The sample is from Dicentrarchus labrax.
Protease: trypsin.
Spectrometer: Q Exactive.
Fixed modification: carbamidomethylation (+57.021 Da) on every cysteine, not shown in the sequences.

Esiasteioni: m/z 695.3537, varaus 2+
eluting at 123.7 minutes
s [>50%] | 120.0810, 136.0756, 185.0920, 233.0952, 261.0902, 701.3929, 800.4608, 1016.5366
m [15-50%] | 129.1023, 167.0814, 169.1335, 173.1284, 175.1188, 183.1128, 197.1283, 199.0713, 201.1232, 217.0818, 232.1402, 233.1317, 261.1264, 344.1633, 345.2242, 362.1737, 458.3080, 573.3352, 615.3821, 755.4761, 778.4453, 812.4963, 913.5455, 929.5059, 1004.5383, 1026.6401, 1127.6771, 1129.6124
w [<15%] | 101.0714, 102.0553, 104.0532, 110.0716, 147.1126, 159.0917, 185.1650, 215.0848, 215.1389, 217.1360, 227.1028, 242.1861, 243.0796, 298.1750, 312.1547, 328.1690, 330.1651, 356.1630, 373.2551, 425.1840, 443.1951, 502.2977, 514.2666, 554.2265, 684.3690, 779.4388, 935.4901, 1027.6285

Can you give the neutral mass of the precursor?
1388.693 Da, the result of (m/z minus 1.00728) times 2.

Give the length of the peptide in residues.
12 residues long.

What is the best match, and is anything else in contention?
EMLSEVQDLLGR (almost certain)

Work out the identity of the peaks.
101.0714 → immonium Q
102.0553 → a1
104.0532 → immonium M
173.1284 → internal LS-CO
175.1188 → y1
183.1128 → internal LS-H2O
199.0713 → internal SE-H2O
201.1232 → internal LS
217.0818 → internal SE
232.1402 → y2
233.0952 → a2
243.0796 → b2-H2O
261.0902 → b2
312.1547 → internal LSE-H2O
330.1651 → internal LSE
345.2242 → y3
356.1630 → b3-H2O
443.1951 → b4-H2O
458.3080 → y4
573.3352 → y5
684.3690 → y6-NH3
701.3929 → y6
800.4608 → y7
929.5059 → y8
1016.5366 → y9
1129.6124 → y10

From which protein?
CDK5 regulatory subunit associated protein 3 (cdk5rap3, A0A8C4IG65), residues 397 to 408.

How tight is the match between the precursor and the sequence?
Theoretical m/z 695.3558; mass error -3.0 ppm.

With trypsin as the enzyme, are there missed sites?
Missed cleavages: none.